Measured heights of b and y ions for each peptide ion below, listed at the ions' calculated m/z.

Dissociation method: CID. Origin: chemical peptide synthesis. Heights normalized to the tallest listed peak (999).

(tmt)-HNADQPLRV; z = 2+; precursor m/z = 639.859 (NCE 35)
367.2291 / 60 <b1>
398.2010 / 30 <b5^2>
446.7274 / 20 <b6^2>
481.2720 / 30 <b2>
484.3242 / 50 <y4>
503.2694 / 10 <b7^2>
552.3091 / 40 <b3>
581.3199 / 150 <b8^2>
612.3828 / 789 <y5>
667.3361 / 999 <b4>
727.4097 / 20 <y6>
795.3947 / 130 <b5>
798.4468 / 30 <y7>
912.4897 / 80 <y8>
1005.5315 / 20 <b7>

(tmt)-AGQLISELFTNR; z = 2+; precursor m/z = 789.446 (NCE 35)
289.1619 / 633 <y2>
301.2073 / 400 <b1>
358.2288 / 67 <b2>
433.7220 / 566 <y7^2>
486.2874 / 633 <b3>
490.2640 / 67 <y8^2>
537.2780 / 200 <y4>
546.8060 / 466 <y9^2>
599.3714 / 766 <b4>
610.8353 / 166 <y10^2>
639.3461 / 100 <y11^2>
650.3621 / 633 <y5>
712.4555 / 999 <b5>
779.4046 / 899 <y6>
799.4875 / 233 <b6>
866.4366 / 533 <y7>
928.5301 / 966 <b7>
979.5208 / 400 <y8>
1041.6141 / 666 <b8>
1092.6047 / 266 <y9>
1188.6826 / 433 <b9>
1220.6633 / 233 <y10>
1277.6848 / 400 <y11>
1289.7302 / 133 <b10>
1403.7732 / 200 <b11>

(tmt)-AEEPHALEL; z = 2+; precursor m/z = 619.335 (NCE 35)
374.2286 / 10 <y3>
397.2057 / 290 <b5^2>
430.2499 / 20 <b2>
432.7243 / 559 <b6^2>
489.2663 / 410 <b7^2>
553.7876 / 999 <b8^2>
559.2925 / 230 <b3>
656.3453 / 20 <b4>
679.3774 / 120 <y6>
793.4042 / 70 <b5>
864.4413 / 50 <b6>
977.5254 / 10 <b7>

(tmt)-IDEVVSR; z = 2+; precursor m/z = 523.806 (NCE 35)
175.1190 / 210 <y1>
230.6475 / 240 <y4^2>
262.1510 / 60 <y2>
343.2543 / 130 <b1>
361.2194 / 60 <y3>
458.2812 / 999 <b2>
460.2878 / 430 <y4>
587.3238 / 450 <b3>
589.3304 / 819 <y5>
686.3922 / 430 <b4>
704.3574 / 280 <y6>
785.4606 / 529 <b5>
872.4927 / 280 <b6>

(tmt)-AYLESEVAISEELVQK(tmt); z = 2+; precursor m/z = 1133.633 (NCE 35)
376.2757 / 160 <y1>
464.2707 / 200 <b2>
504.3343 / 300 <y2>
577.3547 / 150 <b3>
603.4027 / 170 <y3>
706.3973 / 450 <b4>
716.4868 / 210 <y4>
793.4293 / 190 <b5>
845.5294 / 240 <y5>
922.4719 / 599 <b6>
974.5720 / 150 <y6>
983.5327 / 20 <y15^2>
1021.5403 / 839 <b7>
1061.6040 / 999 <y7>
1092.5775 / 919 <b8>
1174.6881 / 370 <y8>
1205.6615 / 549 <b9>
1245.7252 / 729 <y9>
1292.6936 / 140 <b10>
1344.7936 / 250 <y10>
1421.7361 / 40 <b11>
1473.8362 / 150 <y11>
1550.7787 / 130 <b12>
1560.8682 / 260 <y12>
1663.8628 / 100 <b13>
1689.9108 / 140 <y13>
1762.9313 / 130 <b14>
1802.9949 / 90 <y14>
1890.9897 / 80 <b15>
1966.0582 / 30 <y15>

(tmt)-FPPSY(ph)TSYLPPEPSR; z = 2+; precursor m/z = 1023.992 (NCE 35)
359.2037 / 80 <y3>
377.2386 / 360 <b1>
474.2914 / 50 <b2>
488.2463 / 20 <y4>
573.7931 / 20 <y10^2>
585.2991 / 30 <y5>
658.3762 / 20 <b4>
682.3519 / 999 <y6>
695.3079 / 10 <y11^2>
738.8240 / 30 <y12^2>
787.3503 / 50 <y13^2>
795.4359 / 130 <y7>
835.8767 / 529 <y14^2>
901.4058 / 30 <b5>
958.4993 / 100 <y8>
1002.4535 / 120 <b6>
1045.5312 / 30 <y9>
1089.4856 / 20 <b7>
1146.5790 / 30 <y10>
1252.5488 / 70 <b8>
1365.6329 / 679 <b9>
1389.6086 / 20 <y11>
1462.6857 / 20 <b10>
1476.6406 / 50 <y12>
1573.6934 / 110 <y13>
1670.7462 / 809 <y14>
1688.7810 / 70 <b12>
1872.8658 / 20 <b14>

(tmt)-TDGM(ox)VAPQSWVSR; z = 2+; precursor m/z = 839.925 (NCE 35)
262.1510 / 10 <y2>
331.2179 / 120 <b1>
361.2194 / 30 <y3>
430.2247 / 20 <y7^2>
446.2448 / 999 <b2>
503.2663 / 70 <b3>
547.2987 / 60 <y4>
588.7952 / 30 <y10^2>
617.3058 / 30 <y11^2>
634.3307 / 70 <y5>
650.3017 / 100 <b4>
674.8193 / 60 <y12^2>
749.3701 / 160 <b5>
762.3893 / 120 <y6>
820.4072 / 460 <b6>
859.4421 / 509 <y7>
917.4600 / 30 <b7>
930.4792 / 240 <y8>
1029.5476 / 110 <y9>
1045.5186 / 70 <b8>
1132.5505 / 50 <b9>
1176.5830 / 20 <y10>
1233.6045 / 629 <y11>
1318.6299 / 40 <b10>
1348.6315 / 70 <y12>
1417.6984 / 50 <b11>
1504.7303 / 70 <b12>

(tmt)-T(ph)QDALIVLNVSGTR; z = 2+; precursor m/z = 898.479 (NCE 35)
333.1881 / 30 <y3>
411.1842 / 160 <b1>
420.2201 / 80 <y4>
519.2885 / 70 <y5>
539.2428 / 30 <b2>
571.8482 / 20 <y11^2>
633.3315 / 170 <y6>
654.2697 / 529 <b3>
725.3068 / 120 <b4>
746.4155 / 260 <y7>
838.3909 / 260 <b5>
845.4839 / 450 <y8>
951.4750 / 260 <b6>
958.5680 / 310 <y9>
1050.5433 / 180 <b7>
1071.6521 / 210 <y10>
1142.6892 / 999 <y11>
1163.6274 / 100 <b8>
1257.7162 / 170 <y12>
1277.6704 / 30 <b9>
1376.7388 / 50 <b10>
1385.7747 / 380 <y13>
1621.8400 / 20 <b13>

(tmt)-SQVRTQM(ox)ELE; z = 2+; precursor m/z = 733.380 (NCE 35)
261.1445 / 30 <y2>
317.2022 / 50 <b1>
390.1871 / 20 <y3>
401.2426 / 10 <b5^2>
445.2608 / 90 <b2>
465.2719 / 80 <b6^2>
537.2225 / 10 <y4>
538.7896 / 70 <b7^2>
544.3292 / 120 <b3>
575.2820 / 20 <y9^2>
603.3109 / 509 <b8^2>
659.8530 / 999 <b9^2>
665.2811 / 20 <y5>
766.3287 / 10 <y6>
801.4780 / 40 <b5>
922.4299 / 70 <y7>
929.5366 / 60 <b6>
1021.4983 / 50 <y8>
1076.5720 / 20 <b7>
1149.5569 / 30 <y9>
1205.6146 / 10 <b8>

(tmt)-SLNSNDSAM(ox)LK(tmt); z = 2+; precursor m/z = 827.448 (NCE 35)
317.2022 / 40 <b1>
376.2757 / 90 <y1>
430.2863 / 50 <b2>
489.3598 / 40 <y2>
544.3292 / 60 <b3>
631.3613 / 30 <b4>
636.3952 / 20 <y3>
707.4323 / 20 <y4>
745.4042 / 40 <b5>
794.4644 / 999 <y5>
860.4312 / 480 <b6>
909.4913 / 20 <y6>
947.4631 / 30 <b7>
1018.5002 / 60 <b8>
1023.5342 / 30 <y7>
1110.5663 / 40 <y8>
1165.5356 / 40 <b9>
1224.6091 / 60 <y9>
1278.6198 / 50 <b10>
1337.6932 / 30 <y10>

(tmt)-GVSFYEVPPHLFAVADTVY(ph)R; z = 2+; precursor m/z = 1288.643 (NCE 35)
386.2601 / 10 <b2>
418.1486 / 10 <y2>
473.2921 / 30 <b3>
517.2170 / 10 <y3>
618.2647 / 160 <y4>
620.3605 / 70 <b4>
671.8533 / 10 <b10^2>
728.3953 / 10 <b11^2>
733.2916 / 30 <y5>
734.8528 / 30 <y12^2>
783.4238 / 110 <b5>
801.9295 / 40 <b12^2>
804.3287 / 60 <y6>
832.9135 / 20 <y14^2>
837.4481 / 10 <b13^2>
886.9823 / 20 <b14^2>
897.4348 / 10 <y15^2>
903.3972 / 30 <y7>
912.4664 / 629 <b6>
922.5009 / 30 <b15^2>
974.4343 / 70 <y8>
978.9664 / 10 <y16^2>
980.0143 / 30 <b16^2>
1011.5349 / 999 <b7>
1030.5382 / 20 <b17^2>
1052.5006 / 30 <y17^2>
1080.0724 / 30 <b18^2>
1096.0166 / 20 <y18^2>
1108.5876 / 30 <b8>
1121.5027 / 80 <y9>
1145.5508 / 20 <y19^2>
1201.5872 / 30 <b19^2>
1205.6404 / 50 <b9>
1234.5868 / 370 <y10>
1342.6993 / 60 <b10>
1371.6456 / 180 <y11>
1455.7833 / 60 <b11>
1468.6985 / 250 <y12>
1565.7512 / 599 <y13>
1602.8518 / 50 <b12>
1664.8196 / 80 <y14>
1673.8889 / 40 <b13>
1772.9573 / 70 <b14>
1793.8622 / 10 <y15>
1843.9944 / 30 <b15>
1956.9255 / 20 <y16>
1959.0214 / 120 <b16>